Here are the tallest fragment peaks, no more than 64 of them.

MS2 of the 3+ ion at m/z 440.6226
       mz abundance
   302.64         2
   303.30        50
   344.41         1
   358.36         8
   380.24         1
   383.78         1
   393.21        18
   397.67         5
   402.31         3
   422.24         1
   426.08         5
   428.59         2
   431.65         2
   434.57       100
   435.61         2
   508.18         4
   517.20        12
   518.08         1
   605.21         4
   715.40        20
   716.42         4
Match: (tmtpro)-VIPTPGK(tmtpro)
Probability: 0.85
Modified residues: a TMTpro tag on the N-terminus and a TMTpro tag on K7; Formula: C49[13C]14H108N10[15N]4O15; Calculated mass: 1318.8470 Da; Error: -0.8 ppm; Measured neutral mass: 1318.846 Da
Assignments: 508.18 = y2; 605.21 = y3; 303.30 = y3++; 402.31 = y5++; 517.20 = b2; 715.40 = b4; 358.36 = b4++; 393.21 = y5-H2O++; 397.67 = b5-H2O++; 426.08 = b6-H2O++; 434.57 = p-H2O+++; 518.08 = b2 isotope; 716.42 = b4 isotope

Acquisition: The analysed material came from Mus musculus. The proteins were cleaved with trypsin. The instrument in this experiment was Orbitrap Fusion Lumos; ions were fragmented by CID. Fragment masses are of low resolution, good to about 0.5 m/z.